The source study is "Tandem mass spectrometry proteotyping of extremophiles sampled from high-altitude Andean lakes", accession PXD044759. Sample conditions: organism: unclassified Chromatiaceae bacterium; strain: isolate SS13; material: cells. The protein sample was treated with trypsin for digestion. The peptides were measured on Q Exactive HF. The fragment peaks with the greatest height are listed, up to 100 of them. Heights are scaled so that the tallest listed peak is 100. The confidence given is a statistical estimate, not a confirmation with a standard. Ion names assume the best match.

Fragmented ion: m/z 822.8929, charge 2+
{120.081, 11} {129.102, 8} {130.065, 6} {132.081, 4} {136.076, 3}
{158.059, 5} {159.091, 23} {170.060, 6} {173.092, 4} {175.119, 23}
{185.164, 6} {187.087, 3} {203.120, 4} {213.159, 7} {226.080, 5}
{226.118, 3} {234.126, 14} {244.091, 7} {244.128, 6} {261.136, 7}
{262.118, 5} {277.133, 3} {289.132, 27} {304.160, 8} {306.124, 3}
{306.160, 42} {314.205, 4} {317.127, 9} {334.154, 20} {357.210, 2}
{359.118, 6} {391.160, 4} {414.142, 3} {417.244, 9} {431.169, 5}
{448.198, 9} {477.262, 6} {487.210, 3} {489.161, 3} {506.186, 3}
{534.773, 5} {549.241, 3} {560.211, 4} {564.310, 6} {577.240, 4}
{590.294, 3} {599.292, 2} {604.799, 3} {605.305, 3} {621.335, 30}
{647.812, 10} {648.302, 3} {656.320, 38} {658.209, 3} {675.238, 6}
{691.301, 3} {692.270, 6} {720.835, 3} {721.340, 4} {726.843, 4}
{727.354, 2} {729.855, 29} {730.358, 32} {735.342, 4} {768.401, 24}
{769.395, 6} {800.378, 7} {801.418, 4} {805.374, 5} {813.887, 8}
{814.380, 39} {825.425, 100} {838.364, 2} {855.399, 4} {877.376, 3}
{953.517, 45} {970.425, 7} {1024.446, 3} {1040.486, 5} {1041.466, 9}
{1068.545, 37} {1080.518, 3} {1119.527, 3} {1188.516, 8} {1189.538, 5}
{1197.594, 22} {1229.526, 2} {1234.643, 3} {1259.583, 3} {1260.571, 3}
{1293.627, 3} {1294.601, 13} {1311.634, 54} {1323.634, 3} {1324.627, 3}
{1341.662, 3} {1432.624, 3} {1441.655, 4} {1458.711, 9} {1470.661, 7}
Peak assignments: 175.119 is y1 +R, 304.160 is y2 +E, 417.244 is y3 +I, 564.310 is y4 +F, 621.335 is y5 +G, 768.401 is y6 +F, 825.425 is y7 +G, 953.517 is y8 +K, 477.262 is y8++, 1068.545 is y9 +D, 534.773 is y9++, 1197.594 is y10 +E, 599.292 is y10++, 1311.634 is y11 +N, 656.320 is y11++, 1458.711 is y12 +F, 729.855 is y12++, 334.154 is b2 +WF, 448.198 is b3 +N, 577.240 is b4 +E, 692.270 is b5 +D, 877.376 is b7 +KG, 1024.446 is b8 +F, 1470.661 is b12, 590.294 is y10-H2O++, 1293.627 is y11-H2O, 1294.601 is y11-NH3, 647.812 is y11-NH3++, 1441.655 is y12-NH3, 720.835 is y12-H2O++, 721.340 is y12-NH3++, 431.169 is b3-NH3, 560.211 is b4-NH3, 675.238 is b5-NH3, 1323.634 is b11-H2O, 726.843 is b12-H2O++, 306.160 is a2, 549.241 is a4, 813.887 is precursor-H2O++, 814.380 is precursor-NH3++, 226.080 is int(NE-H2O), 244.091 is int(NE), 244.128 is int(DK), 262.118 is int(FN), 359.118 is int(NED), 391.160 is int(FNE), 487.210 is int(NEDK), 506.186 is int(FNED), 120.081 is F immonium, 159.091 is W immonium, 730.358 is y12++ iso1, 1324.627 is b11-H2O iso1
Rank 1: WFNEDKGFGFIER - secure, 99%
Error: -1.2 ppm
Bonds covered: 12 of 12
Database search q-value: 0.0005
Neutral mass: 1643.771 Da